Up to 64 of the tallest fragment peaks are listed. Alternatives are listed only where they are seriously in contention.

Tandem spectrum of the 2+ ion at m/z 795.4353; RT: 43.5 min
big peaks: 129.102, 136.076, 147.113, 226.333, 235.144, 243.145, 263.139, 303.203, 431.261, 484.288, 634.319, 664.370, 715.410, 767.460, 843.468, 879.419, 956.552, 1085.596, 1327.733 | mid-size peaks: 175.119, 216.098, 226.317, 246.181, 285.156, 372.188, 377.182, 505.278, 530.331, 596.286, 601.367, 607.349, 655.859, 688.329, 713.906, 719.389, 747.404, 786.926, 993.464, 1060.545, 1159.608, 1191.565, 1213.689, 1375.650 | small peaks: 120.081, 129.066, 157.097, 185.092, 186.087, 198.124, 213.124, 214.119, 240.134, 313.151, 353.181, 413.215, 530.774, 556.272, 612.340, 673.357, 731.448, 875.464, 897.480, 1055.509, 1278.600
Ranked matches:
  YVNKEIQNAVQGVK (confidence 99%)
Modified residues: none; Formula: C70H116N20O22; Calculated monoisotopic mass: 1588.8573 Da; Precursor error: -0.8 ppm; Explained intensity: 76%; Bonds covered: 13 of 13; Neutral mass: 1588.856 Da
Fragment matches:
129.102  y(1)-H2O
136.076  imm(Y)
147.113  y(1)
157.097  int(GV)
186.087  int(NA)
214.119  int(VN)
235.144  a(2)
243.145  int(NK)
246.181  y(2)
263.139  b(2)
285.156  int(NAV)
303.203  y(3)
372.188  int(NKE)
377.182  b(3)
413.215  int(QNAV)
431.261  y(4)
505.278  b(4)
530.331  y(5)
530.774  b(9)(2+)
601.367  y(6)
607.349  y(11)(2+)
634.319  b(5)
655.859  y(12)-NH3(2+)
664.370  y(12)(2+)
713.906  y(13)(2+)
715.410  y(7)
747.404  b(6)
786.926  p-NH3(2+)
843.468  y(8)
875.464  b(7)
956.552  y(9)
1060.545  b(9)
1085.596  y(10)
1159.608  b(10)
1213.689  y(11)
1327.733  y(12)
Probable co-eluting peptide: TNPSPTNPFSSDAQK (2+), giving b(2) 216.098, b(3) 313.151, y(8) 879.419, y(9) 993.464, y(11) 1191.565, y(12) 1278.600, y(13) 1375.650

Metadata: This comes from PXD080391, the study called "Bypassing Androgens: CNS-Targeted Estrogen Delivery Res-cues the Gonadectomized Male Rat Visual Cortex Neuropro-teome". The sample was sourced from Rattus norvegicus. Proteolytic enzyme: trypsin. Instrument used: Orbitrap Exploris 480.